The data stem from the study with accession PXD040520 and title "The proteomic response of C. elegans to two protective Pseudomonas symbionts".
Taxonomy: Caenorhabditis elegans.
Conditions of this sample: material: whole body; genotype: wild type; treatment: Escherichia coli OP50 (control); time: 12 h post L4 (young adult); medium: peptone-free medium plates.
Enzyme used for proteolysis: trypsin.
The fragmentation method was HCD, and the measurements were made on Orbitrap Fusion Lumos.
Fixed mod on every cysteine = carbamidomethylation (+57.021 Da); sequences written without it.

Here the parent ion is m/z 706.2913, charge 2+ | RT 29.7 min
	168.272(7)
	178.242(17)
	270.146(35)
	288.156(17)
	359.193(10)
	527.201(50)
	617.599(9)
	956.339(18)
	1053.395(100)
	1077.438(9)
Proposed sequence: SSLAPGGQCCSCK
Reliability: 90%
Modifications: only the fixed ones
Mass error: -0.7 ppm
Cleavages seen: 3 of 12
Species: Caenorhabditis elegans
Precursor neutral mass: 1410.568 Da
Order not shown by the fragments: S1-L3, G6-K13
Explained peaks: y9 = 1053.395, y9++ = 527.201, b3-H2O = 270.146, y8 = 956.339, b3 = 288.156, b4 = 359.193